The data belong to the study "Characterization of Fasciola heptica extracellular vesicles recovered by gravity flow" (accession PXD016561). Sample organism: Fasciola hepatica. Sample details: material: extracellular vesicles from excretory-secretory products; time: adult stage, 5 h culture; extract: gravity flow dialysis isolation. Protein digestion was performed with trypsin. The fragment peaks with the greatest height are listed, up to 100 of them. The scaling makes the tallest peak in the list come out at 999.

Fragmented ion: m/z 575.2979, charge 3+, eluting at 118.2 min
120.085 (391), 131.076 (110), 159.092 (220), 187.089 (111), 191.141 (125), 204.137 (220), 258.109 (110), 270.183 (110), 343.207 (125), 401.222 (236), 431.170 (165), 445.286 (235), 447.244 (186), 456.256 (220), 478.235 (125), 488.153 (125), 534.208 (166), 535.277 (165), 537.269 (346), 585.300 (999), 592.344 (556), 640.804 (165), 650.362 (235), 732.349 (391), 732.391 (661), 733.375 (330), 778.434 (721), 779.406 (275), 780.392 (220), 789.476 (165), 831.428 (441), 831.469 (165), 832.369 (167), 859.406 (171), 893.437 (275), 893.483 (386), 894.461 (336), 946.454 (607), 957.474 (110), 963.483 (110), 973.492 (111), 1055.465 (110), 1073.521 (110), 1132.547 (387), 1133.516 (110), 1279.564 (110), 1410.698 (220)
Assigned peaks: 159.09 imm. W; 204.14 y2; 445.29 y4; 456.26 b4; 585.30 b5; 592.34 y5; 778.43 y6; 780.39 b13-H2O²⁺; 831.43 b7; 893.44 y7; 946.45 b8; 1132.55 b9
Peptide matches:
1. RLGEEFVDWFIQGK	confident, 99%
PTMs: none
Molecular formula: C81H118N20O22
Calculated mass: 1722.8730 Da
Precursor error: -0.6 ppm
Matched intensity: 42%
Bonds covered: 7 of 13
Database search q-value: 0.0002
From protein: Lengsin (D915_006866, A0A4E0R2L8)
Protein's organism: Fasciola hepatica
Precursor neutral mass: 1722.872 Da
Order taken from the database: R1-E4, F6-V7, I11-Q12, G13-K14